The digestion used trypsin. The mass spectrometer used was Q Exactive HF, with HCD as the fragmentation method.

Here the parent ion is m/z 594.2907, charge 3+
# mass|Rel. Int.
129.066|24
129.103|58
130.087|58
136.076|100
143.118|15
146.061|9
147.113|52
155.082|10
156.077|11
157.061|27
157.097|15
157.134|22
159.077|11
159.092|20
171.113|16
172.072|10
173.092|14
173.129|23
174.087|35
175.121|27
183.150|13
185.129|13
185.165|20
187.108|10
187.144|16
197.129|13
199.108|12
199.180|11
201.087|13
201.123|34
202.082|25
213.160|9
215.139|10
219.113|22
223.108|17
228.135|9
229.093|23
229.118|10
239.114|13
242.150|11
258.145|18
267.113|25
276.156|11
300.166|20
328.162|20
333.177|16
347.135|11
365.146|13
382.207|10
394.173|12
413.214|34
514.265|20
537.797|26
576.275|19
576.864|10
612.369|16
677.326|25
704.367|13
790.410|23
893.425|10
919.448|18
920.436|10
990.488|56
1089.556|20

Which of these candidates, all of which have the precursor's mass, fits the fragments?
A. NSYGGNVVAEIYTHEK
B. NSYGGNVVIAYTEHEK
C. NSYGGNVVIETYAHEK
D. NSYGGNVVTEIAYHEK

Answer A: NSYGGNVVAEIYTHEK.

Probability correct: 99%
Matched peaks:
| m/z | ion |
|---|---|
| 136.076 | Imm-Y |
| 129.103 | y1-H2O |
| 130.087 | y1-NH3 |
| 990.488 | y8 |
| 147.113 | y1 |
| 174.087 | a2 |
| 413.214 | y3 |
| 677.326 | y5 |
| 202.082 | b2 |
| 229.093 | int(GGN) |
| 790.410 | y6 |
| 328.162 | int(GGNV) |
| 1089.556 | y9 |
| 514.265 | y4 |
| 258.145 | y2-H2O |
| 919.448 | y7 |
| 365.146 | b3 |
| 276.156 | y2 |
| 347.135 | b3-H2O |